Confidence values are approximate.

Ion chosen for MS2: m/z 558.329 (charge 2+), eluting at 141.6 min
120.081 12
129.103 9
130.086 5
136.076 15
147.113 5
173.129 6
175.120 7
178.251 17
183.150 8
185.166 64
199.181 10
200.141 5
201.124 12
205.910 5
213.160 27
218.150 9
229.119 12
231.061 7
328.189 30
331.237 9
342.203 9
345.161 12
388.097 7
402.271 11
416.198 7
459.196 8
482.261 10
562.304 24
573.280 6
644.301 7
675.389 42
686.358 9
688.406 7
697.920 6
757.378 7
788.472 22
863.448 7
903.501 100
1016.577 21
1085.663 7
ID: VLDILC[+57.0215]ALAK
Confidence: 99%
Molecular formula: C50H90N12O14S | Calculated monoisotopic mass: 1114.6420 Da | Share of listed intensity explained: 72% | Bonds covered: 9 of 9 | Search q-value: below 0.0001 | Protein: Ribosomal RNA-processing protein 12-like conserved domain-containing protein (CELE_Y46E12BL.2, Q965N8) | Location: 746-755 | Residues the ladder does not order: none
What each peak is:
120.081 12 n/a
129.103 9 y1-H2O
130.086 5 y1-NH3
136.076 15 n/a
147.113 5 y1
173.129 6 n/a
175.120 7 n/a
178.251 17 n/a
183.150 8 n/a
185.166 64 a2
199.181 10 n/a
200.141 5 y2-H2O
201.124 12 y2-NH3
205.910 5 n/a
213.160 27 b2
218.150 9 y2
229.119 12 internal-LD
231.061 7 n/a
328.189 30 b3
331.237 9 y3
342.203 9 internal-LDI
345.161 12 internal-LC[+57.0215]A
388.097 7 n/a
402.271 11 y4
416.198 7 internal-C[+57.0215]ALA
459.196 8 n/a
482.261 10 n/a
562.304 24 y5
573.280 6 n/a
644.301 7 n/a
675.389 42 y6
686.358 9 n/a
688.406 7 n/a
697.920 6 n/a
757.378 7 n/a
788.472 22 y7
863.448 7 n/a
903.501 100 y8
1016.577 21 y9
1085.663 7 n/a

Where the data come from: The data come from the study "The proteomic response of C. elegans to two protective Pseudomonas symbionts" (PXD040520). This sample is of Caenorhabditis elegans origin. Sample conditions: material: whole body; genotype: wild type; treatment: Pseudomonas lurida MYb11; time: 12 h post L4 (young adult); medium: peptone-free medium plates. The peptides come from proteins digested with trypsin. Which instrument and fragmentation? Orbitrap Fusion Lumos and HCD.